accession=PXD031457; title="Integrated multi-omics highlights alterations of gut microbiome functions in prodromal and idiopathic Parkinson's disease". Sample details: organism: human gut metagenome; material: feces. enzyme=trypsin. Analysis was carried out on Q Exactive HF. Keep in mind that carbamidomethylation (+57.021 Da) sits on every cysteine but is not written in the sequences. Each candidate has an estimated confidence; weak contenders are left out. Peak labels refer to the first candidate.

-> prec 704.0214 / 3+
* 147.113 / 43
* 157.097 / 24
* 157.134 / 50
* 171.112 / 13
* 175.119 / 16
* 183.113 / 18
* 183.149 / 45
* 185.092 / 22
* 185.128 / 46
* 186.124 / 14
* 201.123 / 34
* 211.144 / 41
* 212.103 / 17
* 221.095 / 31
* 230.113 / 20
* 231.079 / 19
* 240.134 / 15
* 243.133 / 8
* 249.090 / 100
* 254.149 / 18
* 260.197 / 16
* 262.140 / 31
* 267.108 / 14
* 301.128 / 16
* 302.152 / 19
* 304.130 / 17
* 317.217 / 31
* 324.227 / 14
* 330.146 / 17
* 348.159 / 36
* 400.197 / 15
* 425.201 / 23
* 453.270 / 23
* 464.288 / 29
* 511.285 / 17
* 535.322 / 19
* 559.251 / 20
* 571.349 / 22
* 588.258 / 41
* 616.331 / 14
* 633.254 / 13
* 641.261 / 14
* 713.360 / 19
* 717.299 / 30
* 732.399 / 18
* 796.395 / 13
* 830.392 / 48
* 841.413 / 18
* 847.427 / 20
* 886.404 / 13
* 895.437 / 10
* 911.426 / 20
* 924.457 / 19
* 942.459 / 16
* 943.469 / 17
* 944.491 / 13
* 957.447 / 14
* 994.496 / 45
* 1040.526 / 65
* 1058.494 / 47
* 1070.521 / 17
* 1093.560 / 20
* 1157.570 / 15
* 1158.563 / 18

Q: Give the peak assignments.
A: 1040.53 -> y8; 157.13 -> a2; 830.39 -> y6; 185.13 -> b2; 147.11 -> y1; 588.26 -> y4; 262.14 -> y2; 717.30 -> y5; 425.20 -> y3; 453.27 -> internal PLIE; 924.46 -> b8-H2O; 713.36 -> b6; 841.41 -> b7; 1070.52 -> b9; 943.47 -> y7; 942.46 -> b8; 400.20 -> internal VYH; 616.33 -> internal PLIEY; 324.23 -> internal PLI

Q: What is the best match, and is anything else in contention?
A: LAVYHEQTQPLIEYYDK (confident, 99%)

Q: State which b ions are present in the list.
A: b2, b6, b7, b8 and b9.